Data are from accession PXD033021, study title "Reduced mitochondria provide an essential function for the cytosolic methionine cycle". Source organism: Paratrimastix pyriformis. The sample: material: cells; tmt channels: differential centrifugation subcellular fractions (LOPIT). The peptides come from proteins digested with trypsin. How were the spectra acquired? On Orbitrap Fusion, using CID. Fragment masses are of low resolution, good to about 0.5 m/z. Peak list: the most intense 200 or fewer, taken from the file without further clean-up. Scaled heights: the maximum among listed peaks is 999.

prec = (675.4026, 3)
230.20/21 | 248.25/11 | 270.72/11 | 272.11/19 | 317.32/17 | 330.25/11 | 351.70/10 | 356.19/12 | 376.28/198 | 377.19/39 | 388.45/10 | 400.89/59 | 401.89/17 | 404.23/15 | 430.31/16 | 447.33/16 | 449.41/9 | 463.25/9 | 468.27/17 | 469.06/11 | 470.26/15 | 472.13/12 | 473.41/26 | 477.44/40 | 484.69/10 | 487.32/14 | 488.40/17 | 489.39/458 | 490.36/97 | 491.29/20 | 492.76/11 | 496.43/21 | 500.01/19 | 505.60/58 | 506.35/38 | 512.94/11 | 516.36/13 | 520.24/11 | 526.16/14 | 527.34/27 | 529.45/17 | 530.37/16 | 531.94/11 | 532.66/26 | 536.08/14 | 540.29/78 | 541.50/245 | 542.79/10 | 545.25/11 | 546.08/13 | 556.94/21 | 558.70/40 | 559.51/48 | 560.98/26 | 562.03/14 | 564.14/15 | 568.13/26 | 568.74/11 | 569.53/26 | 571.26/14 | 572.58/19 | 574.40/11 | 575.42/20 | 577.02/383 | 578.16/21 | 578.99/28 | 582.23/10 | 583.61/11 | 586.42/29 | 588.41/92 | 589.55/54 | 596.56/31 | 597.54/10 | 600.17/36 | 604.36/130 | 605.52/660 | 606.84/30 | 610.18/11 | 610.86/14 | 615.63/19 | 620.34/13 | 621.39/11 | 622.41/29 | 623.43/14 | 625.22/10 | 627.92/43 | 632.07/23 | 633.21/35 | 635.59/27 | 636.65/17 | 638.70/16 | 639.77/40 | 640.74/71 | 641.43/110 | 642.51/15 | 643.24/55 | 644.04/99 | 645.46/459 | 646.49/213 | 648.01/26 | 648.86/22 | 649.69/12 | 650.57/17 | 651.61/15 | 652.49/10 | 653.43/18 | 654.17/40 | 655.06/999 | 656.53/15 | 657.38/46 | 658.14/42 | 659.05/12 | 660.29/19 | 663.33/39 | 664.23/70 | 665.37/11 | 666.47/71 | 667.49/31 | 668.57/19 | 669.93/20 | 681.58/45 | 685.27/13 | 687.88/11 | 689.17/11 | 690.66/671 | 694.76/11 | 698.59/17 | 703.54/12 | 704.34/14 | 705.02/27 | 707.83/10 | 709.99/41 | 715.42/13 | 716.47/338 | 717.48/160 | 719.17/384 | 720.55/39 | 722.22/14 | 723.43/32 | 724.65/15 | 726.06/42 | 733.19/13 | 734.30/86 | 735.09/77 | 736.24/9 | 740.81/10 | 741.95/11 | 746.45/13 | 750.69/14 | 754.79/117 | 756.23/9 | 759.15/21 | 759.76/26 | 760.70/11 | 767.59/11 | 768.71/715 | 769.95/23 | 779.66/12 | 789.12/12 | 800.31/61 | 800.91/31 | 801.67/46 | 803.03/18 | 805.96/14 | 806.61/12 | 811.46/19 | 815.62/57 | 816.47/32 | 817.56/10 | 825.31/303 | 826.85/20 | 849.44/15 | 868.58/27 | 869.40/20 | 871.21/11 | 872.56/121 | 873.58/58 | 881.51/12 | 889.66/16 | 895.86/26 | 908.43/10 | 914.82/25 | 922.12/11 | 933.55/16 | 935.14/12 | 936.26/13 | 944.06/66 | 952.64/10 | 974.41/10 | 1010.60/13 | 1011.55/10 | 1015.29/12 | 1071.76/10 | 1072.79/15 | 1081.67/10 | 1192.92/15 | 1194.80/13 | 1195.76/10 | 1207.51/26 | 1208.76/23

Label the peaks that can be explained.
- 655.06: b12++
- 768.71: b15++
- 690.66: b13++
- 605.52: b11++
- 645.46: y4+
- 489.39: y2+
- 719.17: b14++
- 577.02: b10++
- 716.47: y5+
- 825.31: b16++
- 541.50: b9++
- 646.49: y4+ M+1
- 376.28: y1+
- 717.48: y5+ M+1
- 872.56: y7+
- 490.36: y2+ M+1
- 588.41: y3+
- 873.58: y7+ M+1
- 815.62: y6+
- 377.19: y1+ M+1
- 723.43: b5+
- 816.47: y6+ M+1
- 586.42: b4+

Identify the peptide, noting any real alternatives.
(tmt)-SVIGHTEGAAGVAGVIK(tmt)
Estimated confidence: 99%
Other contenders: none close

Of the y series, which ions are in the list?
y1, y2, y3, y4, y5, y6 and y7.

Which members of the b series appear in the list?
b4, b5, b9, b10, b11, b12, b13, b14, b15 and b16.

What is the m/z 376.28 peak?
m/z: 376.28 | Ion: y1+ | Description: the last residue (K), charge 1+